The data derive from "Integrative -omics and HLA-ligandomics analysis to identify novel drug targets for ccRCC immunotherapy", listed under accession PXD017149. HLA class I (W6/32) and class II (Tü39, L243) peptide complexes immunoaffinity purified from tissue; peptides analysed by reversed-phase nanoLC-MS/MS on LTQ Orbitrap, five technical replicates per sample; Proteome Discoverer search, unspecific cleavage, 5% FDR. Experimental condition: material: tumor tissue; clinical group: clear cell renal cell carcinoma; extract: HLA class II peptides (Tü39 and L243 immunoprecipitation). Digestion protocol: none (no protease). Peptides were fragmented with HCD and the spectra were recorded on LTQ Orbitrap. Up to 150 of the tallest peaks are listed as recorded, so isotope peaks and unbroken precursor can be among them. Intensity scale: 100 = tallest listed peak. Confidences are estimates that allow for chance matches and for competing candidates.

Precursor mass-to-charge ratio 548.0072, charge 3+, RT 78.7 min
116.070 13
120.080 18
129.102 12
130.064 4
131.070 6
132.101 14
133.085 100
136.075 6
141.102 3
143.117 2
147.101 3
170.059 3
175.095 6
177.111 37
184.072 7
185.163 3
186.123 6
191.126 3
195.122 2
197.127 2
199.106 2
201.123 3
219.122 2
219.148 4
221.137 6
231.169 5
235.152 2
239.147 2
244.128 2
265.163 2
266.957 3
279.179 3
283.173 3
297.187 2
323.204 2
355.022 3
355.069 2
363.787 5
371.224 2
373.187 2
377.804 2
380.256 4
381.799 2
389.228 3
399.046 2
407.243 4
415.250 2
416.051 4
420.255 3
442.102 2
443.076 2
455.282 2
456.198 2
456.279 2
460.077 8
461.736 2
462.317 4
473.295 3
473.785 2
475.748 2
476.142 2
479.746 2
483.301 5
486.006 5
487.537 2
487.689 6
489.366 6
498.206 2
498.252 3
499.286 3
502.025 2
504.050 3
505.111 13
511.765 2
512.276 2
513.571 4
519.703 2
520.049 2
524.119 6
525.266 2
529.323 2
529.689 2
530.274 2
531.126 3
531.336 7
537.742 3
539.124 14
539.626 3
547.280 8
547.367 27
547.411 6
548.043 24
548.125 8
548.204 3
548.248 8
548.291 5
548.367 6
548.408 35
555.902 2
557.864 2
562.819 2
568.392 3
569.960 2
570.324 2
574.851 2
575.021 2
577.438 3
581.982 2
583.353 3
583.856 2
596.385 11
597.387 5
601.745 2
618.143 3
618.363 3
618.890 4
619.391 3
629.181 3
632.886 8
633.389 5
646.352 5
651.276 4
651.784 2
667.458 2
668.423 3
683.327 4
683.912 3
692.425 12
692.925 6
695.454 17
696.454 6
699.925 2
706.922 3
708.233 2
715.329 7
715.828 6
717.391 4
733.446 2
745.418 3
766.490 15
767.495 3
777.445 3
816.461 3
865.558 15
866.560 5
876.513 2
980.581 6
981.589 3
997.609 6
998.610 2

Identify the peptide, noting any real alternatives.
GARVVLVAVDKGVFVL
Reliability: firm, 99%

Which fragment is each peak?
120.080 → imm. F
132.101 → y1+
231.169 → y2+
323.204 → y6-NH3++
389.228 → y7++
483.301 → b5+
568.392 → a6+
583.353 → b12++
583.856 → b12++ iso1
596.385 → b6+
597.387 → b6+ iso1
632.886 → b13++
633.389 → b13++ iso1
667.458 → a7+
695.454 → b7+
696.454 → b7+ iso1
766.490 → b8+
767.495 → b8+ iso1
777.445 → y7+
865.558 → b9+
866.560 → b9+ iso1
876.513 → y8+
980.581 → b10+
981.589 → b10+ iso1

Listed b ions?
b5, b6, b7, b8, b9, b10, b12 and b13.

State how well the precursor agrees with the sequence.
Theory gives m/z 548.0065; the error is then +1.2 ppm.